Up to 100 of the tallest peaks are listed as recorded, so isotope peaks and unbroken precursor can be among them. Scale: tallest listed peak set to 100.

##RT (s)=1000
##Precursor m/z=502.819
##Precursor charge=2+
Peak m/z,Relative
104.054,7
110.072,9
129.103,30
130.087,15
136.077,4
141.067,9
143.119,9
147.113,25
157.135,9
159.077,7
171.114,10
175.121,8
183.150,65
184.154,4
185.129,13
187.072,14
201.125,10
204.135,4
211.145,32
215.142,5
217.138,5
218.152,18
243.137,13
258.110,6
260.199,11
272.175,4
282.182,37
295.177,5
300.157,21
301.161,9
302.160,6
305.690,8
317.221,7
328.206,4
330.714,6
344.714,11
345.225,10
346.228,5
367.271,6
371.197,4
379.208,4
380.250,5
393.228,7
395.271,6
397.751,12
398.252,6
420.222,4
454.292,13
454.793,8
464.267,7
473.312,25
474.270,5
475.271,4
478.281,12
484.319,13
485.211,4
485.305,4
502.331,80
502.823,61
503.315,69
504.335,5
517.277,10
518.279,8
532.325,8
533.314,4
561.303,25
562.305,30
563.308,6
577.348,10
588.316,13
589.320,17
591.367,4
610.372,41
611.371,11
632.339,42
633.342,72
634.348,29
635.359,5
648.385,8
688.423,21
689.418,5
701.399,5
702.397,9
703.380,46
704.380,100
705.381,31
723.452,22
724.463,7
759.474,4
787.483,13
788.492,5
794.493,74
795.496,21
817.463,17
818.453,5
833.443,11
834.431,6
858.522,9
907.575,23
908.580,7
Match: PLALHGVVAK
Assignment confidence: confident
Alternatives: n/a
PTMs: none; Chemical formula: C47H81N13O11; Share of listed intensity explained: 42%; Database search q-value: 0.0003; From protein: M18 family aminopeptidase (C3Y92_06885, A0A4P6HJE5); Residues: 147-156; Neutral mass: 1003.623 Da; Order taken from the database: none
Identified fragments: 147.11 y1, 218.15 y2, 317.22 y3, 473.31 y5, 610.37 y6, 305.69 y6++, 723.45 y7, 794.49 y8, 397.75 y8++, 907.58 y9, 454.29 y9++, 211.15 b2, 282.18 b3, 395.27 b4, 532.33 b5, 295.18 b6++, 688.42 b7, 344.71 b7++, 787.48 b8, 858.52 b9, 129.10 y1-H2O, 130.09 y1-NH3, 201.13 y2-NH3, 183.15 a2, 367.27 a4, 504.34 a5, 502.82 precursor++, 393.23 internal-HGVV, 110.07 immonium H, 184.15 a2 13C, 398.25 y8++ 13C, 454.79 y9++ 13C, 611.37 y6 13C, 788.49 b8 13C, 795.50 y8 13C, 908.58 y9 13C

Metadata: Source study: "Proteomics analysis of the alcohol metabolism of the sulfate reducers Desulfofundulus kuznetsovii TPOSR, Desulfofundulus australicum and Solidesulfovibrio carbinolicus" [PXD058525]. The sample: material: cells; genotype: wild type; treatment: electron donor: methanol; dose: 20 mM; medium: sulfate basal medium with cobalt and vitamin B12; time: mid-exponential phase. The proteins were cleaved with trypsin. Acquisition details: instrument Orbitrap Exploris 480, fragmentation HCD.